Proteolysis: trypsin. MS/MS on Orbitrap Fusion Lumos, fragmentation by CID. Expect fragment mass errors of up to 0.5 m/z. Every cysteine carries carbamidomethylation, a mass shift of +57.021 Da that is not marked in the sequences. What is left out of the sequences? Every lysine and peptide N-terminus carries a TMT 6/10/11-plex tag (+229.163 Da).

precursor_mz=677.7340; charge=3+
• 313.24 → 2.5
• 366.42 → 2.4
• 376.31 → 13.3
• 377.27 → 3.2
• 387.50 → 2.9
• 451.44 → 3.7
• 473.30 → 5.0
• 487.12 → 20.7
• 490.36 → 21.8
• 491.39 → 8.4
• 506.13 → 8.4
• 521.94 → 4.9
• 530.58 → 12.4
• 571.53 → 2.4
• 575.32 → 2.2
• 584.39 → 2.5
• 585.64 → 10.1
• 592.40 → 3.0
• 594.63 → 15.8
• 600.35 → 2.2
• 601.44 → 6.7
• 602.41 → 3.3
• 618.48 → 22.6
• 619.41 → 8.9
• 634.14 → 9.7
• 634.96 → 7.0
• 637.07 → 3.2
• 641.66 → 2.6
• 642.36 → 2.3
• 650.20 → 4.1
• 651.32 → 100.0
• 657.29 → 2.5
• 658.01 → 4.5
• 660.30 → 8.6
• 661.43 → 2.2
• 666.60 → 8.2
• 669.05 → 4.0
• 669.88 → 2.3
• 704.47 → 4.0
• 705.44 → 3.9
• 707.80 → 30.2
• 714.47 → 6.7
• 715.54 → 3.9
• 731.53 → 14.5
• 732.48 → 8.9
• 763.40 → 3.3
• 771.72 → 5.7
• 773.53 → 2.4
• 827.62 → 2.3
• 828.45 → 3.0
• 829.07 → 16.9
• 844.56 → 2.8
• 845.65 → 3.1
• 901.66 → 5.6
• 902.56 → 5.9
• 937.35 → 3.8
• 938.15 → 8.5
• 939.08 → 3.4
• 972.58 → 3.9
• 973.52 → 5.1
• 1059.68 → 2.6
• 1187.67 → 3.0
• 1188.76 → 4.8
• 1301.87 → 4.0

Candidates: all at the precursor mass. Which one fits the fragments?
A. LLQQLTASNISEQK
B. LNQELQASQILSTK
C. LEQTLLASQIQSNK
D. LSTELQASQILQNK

LSTELQASQILQNK (D).

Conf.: almost certain, 99%
Peak identities: 376.31 (y1) | 490.36 (y2) | 618.48 (y3) | 731.53 (y4) | 366.42 (y4^2) | 844.56 (y5) | 660.30 (b4) | 773.53 (b5) | 901.66 (b6) | 1187.67 (b9) | 594.63 (b9^2) | 651.32 (b10^2) | 707.80 (b11^2) | 473.30 (y2-NH3) | 601.44 (y3-NH3) | 714.47 (y4-NH3) | 585.64 (b9-H2O^2) | 487.12 (b7^2 or y6^2) | 530.58 (y7^2 or b8^2) | 377.27 (y1+i) | 491.39 (y2+i) | 602.41 (y3-NH3+i) | 619.41 (y3+i) | 661.43 (b4+i) | 715.54 (y4-NH3+i) | 732.48 (y4+i)